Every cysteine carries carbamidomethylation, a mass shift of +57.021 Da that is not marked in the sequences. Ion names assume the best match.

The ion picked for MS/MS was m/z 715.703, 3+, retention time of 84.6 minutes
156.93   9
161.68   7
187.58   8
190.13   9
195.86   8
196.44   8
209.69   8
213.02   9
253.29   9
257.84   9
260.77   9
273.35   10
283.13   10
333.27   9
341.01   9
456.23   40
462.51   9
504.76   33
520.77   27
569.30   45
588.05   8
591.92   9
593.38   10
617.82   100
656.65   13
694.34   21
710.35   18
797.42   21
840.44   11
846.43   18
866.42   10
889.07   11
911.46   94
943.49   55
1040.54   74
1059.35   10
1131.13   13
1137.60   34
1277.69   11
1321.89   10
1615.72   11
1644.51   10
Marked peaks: 617.82 -> y11++; 911.46 -> b9; 1040.54 -> y9; 943.49 -> y8; 569.30 -> y10++; 1137.60 -> y10; 520.77 -> y9++; 797.42 -> b8; 846.43 -> y7
Shortlist:
* APTASQLQNPPPPPSTTK[Succinyl]GR 90%
PTMs: succinylation on K18; Theoretical neutral mass: 2144.0862 Da; Bond coverage: 6 of 19; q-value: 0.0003; Protein match: Sphingolipid long chain base-responsive protein PIL1 (PIL1, P53252); Position in protein: 12-31

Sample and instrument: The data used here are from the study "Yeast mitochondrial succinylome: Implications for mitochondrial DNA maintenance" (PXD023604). Organism of origin: Saccharomyces cerevisiae. The proteins underwent trypsin digestion. Instrument and fragmentation method: LTQ Orbitrap Elite, HCD.